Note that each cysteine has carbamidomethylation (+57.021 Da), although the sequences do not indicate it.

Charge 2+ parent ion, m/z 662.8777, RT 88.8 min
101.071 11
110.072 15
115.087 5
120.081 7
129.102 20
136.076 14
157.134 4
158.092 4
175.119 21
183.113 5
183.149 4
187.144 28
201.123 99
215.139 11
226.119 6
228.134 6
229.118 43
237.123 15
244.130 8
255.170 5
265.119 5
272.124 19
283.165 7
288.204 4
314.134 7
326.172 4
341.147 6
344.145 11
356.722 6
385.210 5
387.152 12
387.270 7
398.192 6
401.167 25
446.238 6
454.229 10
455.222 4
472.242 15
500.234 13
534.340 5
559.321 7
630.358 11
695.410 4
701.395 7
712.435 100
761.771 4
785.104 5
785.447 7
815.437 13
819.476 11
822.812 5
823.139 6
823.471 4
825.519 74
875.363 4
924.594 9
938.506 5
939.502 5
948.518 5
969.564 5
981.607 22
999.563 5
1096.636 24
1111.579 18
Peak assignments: 158.092 is y1-NH3 | 175.119 is y1 | 201.123 is a2 | 229.118 is b2 | 272.124 is internal-DGV | 288.204 is y2 | 326.172 is internal-PVE | 344.145 is b3 | 356.722 is y6++ | 385.210 is internal-LDGV | 387.270 is y3 | 401.167 is b4 | 472.242 is a5 | 500.234 is b5 | 695.410 is y6-NH3 | 712.435 is y6 | 825.519 is y7 | 924.594 is y8 | 981.607 is y9 | 1096.636 is y10
First choice: DLDGVLPVEVLR
P(correct): 99%
Elemental formula: C59H101N15O19
Explained intensity: 59%
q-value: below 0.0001
Protein match: GTP-binding protein (MXAN_2694, Q1D8W2)
Location: 144-155
Order not shown by the fragments: D1-L2, P7-E9
Likely also present: DLADQSNMLAINAAIEAAR [z=3] - 446.238 is y4 | 559.321 is y5 | 630.358 is y6 | 701.395 is y7 | 815.437 is y8 | 999.563 is y10

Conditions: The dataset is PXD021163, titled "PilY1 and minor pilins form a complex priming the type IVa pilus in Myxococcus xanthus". The material is from Myxococcus xanthus DK 1622. Conditions of this sample: strain: DK1622 derivative. The peptides come from proteins digested with trypsin. The instrument used was Q Exactive.